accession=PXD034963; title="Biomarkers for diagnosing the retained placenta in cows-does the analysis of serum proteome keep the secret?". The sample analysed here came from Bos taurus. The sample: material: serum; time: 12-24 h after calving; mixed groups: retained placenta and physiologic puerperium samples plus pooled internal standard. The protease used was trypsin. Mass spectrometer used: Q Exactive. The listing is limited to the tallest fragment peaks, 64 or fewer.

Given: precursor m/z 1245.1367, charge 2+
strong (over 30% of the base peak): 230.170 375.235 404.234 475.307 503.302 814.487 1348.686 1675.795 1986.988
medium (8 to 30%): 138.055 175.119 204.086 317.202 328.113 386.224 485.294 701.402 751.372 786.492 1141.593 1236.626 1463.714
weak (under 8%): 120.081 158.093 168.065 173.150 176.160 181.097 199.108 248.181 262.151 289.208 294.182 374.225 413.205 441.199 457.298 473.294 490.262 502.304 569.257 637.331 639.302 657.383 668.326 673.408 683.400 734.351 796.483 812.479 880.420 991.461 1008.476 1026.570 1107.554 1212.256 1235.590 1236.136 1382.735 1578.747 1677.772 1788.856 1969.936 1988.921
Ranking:
1) [TMT6plex]-SSVPTLPDDIQVQENFDLSR [99%]
Mods: a TMT 6/10/11-plex tag on the N-terminus; Chemical formula: C105[13C]4H174N27[15N]O38; Monoisotopic mass: 2488.2648 Da; Error: -2.4 ppm; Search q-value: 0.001; Neutral mass: 2488.259 Da; Residues the ladder does not order: P4-T5
Labelled peaks: Imm-F 120.08, y1-NH3 158.09, y1 175.12, int(PT-H2O) 181.10, int(PT) 199.11, cleaved tag 230.17, y2 262.15, a1 289.21, b1 317.20, int(PDD) 328.11, y3 375.24, b2-H2O 386.22, b2 404.23, int(LPDD) 441.20, a3 475.31, b3-H2O 485.29, y4 490.26, b3 503.30, int(PDDIQ) 569.26, y5 637.33, int(PTLPDD) 639.30, int(PDDIQV) 668.33, a5 673.41, b5-H2O 683.40, b5 701.40, y6-NH3 734.35, y6 751.37, a6 786.49, b6-H2O 796.48, b6 814.49, y7 880.42, y8 1008.48, b8 1026.57, y9 1107.55, b9 1141.59, y10 1235.59, p-H2O 2+ 1236.14, p-NH3 2+ 1236.63, y11 1348.69, b11 1382.74, y12 1463.71, y13 1578.75, y14 1675.80, y17-NH3 1969.94, y17 1986.99